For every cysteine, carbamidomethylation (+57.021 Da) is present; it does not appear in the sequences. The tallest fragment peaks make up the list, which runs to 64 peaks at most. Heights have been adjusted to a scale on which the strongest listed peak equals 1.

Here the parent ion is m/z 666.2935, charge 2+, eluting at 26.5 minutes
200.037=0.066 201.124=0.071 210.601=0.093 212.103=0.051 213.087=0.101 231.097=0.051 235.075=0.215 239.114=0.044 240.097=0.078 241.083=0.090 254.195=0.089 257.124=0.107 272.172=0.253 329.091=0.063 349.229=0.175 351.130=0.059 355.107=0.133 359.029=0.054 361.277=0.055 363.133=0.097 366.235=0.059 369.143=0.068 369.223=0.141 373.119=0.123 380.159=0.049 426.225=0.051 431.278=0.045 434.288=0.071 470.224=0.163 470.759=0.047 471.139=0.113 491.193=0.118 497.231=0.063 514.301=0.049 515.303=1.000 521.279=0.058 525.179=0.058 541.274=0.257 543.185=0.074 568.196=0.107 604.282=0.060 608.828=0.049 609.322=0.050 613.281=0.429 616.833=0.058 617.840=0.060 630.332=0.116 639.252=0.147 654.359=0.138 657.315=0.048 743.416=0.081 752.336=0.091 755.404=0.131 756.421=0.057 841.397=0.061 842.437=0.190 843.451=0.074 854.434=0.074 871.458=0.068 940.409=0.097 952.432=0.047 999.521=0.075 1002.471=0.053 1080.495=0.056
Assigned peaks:
| m/z | ion |
|---|---|
| 235.075 | b2 |
| 349.229 | y3 |
| 363.133 | b3 |
| 491.193 | b4 |
| 515.303 | y5-H3PO4 |
| 604.282 | b5 |
| 613.281 | y5 |
| 630.332 | y6-H3PO4 |
| 743.416 | y7-H3PO4 |
| 841.397 | y7 |
| 952.432 | y8-NH3 |
Matches:
1) SM(+15.99)QQLDPS(+79.97)PAR(+6.02) (prob. 99%)
Formula: C44[13C]6H85N16O22PS; Matched intensity: 34%; Backbone bonds with an ion: 6 of 10; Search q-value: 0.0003; Source protein: Kinetochore-associated protein DSN1 homolog (DSN1, Q9H410); Taxon: Homo sapiens; Residues the ladder does not order: S1-M2, P7-S8, P9-R11

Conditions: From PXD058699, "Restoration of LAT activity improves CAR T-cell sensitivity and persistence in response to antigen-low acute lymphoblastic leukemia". The sample was taken from Homo sapiens. Conditions of this sample: strain: Jurkat (CD22BBz CAR clone) co-incubated with NALM6; material: cells; time: 15 min co-incubation; extract: phosphopeptides (TiO2 and Fe-NTA enrichment); fraction: high pH fraction 5. Digestion of the proteins employed trypsin. How were the spectra acquired? On Q Exactive HF-X, using HCD.